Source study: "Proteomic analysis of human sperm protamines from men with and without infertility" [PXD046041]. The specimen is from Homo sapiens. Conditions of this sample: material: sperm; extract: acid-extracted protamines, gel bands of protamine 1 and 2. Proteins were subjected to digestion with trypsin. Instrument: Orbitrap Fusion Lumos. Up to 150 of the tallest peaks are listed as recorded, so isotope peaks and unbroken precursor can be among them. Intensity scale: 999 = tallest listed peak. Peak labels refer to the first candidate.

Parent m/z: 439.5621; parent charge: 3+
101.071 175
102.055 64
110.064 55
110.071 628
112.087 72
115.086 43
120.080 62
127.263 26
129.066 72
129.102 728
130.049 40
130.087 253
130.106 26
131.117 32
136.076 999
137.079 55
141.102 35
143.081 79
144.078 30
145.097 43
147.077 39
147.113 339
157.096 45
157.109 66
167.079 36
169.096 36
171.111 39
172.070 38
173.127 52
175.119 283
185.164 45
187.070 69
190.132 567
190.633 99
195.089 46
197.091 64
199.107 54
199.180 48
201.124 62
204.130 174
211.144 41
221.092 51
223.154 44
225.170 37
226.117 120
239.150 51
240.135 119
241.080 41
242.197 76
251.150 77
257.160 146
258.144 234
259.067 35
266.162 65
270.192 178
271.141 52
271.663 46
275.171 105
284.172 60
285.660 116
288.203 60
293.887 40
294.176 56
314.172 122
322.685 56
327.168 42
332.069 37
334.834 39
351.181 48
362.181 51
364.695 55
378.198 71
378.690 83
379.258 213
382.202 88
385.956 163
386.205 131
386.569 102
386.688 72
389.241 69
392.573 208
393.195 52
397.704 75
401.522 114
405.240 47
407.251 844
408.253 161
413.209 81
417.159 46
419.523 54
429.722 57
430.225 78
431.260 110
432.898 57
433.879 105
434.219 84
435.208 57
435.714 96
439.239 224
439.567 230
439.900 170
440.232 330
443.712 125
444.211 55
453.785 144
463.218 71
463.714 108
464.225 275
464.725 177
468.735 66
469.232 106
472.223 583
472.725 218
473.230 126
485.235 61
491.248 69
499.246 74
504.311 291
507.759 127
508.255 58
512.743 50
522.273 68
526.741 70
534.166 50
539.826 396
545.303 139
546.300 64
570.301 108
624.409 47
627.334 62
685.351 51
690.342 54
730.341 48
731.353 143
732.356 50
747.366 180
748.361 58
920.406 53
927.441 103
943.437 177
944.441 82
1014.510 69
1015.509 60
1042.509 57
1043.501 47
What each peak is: none
Shortlist: unknown